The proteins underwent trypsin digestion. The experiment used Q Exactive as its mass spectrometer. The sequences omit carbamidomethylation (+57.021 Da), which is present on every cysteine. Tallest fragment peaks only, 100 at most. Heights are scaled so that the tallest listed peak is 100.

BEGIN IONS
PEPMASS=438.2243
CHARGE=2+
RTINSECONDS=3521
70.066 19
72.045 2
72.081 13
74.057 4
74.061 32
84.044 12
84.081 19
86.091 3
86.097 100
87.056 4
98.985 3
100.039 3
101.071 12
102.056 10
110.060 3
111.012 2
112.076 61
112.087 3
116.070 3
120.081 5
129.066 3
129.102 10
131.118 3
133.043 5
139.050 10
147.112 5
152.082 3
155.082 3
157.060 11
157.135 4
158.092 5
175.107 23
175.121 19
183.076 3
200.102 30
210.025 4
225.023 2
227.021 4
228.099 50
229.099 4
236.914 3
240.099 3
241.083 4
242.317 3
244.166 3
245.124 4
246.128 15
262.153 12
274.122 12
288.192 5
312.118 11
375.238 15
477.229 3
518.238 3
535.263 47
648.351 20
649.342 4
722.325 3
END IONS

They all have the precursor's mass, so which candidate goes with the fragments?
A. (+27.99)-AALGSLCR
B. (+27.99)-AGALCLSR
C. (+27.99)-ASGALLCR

Candidate B. Compare the matched b and y ions: 3 for A, 8 for B and 2 for C.

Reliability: high, 90%
Fragment annotation: a1 (72.045), imm. L/I (86.097), b1 (100.039), imm. R-NH3 (112.087), a2 (129.066), imm. C(cam) (133.043), b2-H2O (139.050), b2 (157.060), y1-NH3 (158.092), y1 (175.121), a3 (200.102), b3 (228.099), y2-NH3 (245.124), int(LC-CO) (246.128), y2 (262.153), int(LC) (274.122), y3 (375.238), y4-NH3 (518.238), y4 (535.263), y5 (648.351)